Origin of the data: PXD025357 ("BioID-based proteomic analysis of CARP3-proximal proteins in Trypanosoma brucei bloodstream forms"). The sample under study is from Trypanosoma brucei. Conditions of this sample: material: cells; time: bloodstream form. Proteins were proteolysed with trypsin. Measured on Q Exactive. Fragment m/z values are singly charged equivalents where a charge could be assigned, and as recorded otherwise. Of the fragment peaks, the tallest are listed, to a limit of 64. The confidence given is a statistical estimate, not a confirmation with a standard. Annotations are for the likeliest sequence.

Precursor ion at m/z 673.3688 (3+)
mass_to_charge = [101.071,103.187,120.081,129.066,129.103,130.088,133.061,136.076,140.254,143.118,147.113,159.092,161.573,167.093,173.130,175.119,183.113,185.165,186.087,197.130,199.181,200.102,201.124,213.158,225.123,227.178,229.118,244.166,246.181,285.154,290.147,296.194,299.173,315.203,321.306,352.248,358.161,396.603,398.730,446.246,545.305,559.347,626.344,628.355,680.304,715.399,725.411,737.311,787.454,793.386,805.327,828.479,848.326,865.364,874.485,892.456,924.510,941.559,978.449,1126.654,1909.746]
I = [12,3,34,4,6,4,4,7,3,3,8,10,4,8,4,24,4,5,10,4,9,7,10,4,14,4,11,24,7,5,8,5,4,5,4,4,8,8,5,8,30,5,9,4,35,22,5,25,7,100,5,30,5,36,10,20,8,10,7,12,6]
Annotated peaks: 147.113 -> y1 +K, 244.166 -> y2 +P, 315.203 -> y3 +A, 628.355 -> y6 +ALE, 715.399 -> y7 +S, 828.479 -> y8 +L, 941.559 -> y9 +I, 1126.654 -> y11 +GQ, 680.304 -> b6, 793.386 -> b7 +L, 892.456 -> b8 +V, 129.103 -> y1-H2O, 130.088 -> y1-NH3, 167.093 -> a1, 173.130 -> internal-LS-CO, 183.113 -> internal-LS-H2O, 185.165 -> internal-LV-CO, 186.087 -> internal-GQ, 199.181 -> internal-IL-CO, 201.124 -> internal-LS, 213.158 -> internal-LV, 227.178 -> internal-IL, 285.154 -> internal-VGQ, 299.173 -> internal-GQI, 101.071 -> immonium Q
Best hit: H(cam)STPEALVGQILSALEAPK
Reliability: 40%
Not ruled out: (cam)-HSTPEALVGQILSALEAPK (prob. 30%)
The fragments leave the site open.
Observed mass: 2017.085 Da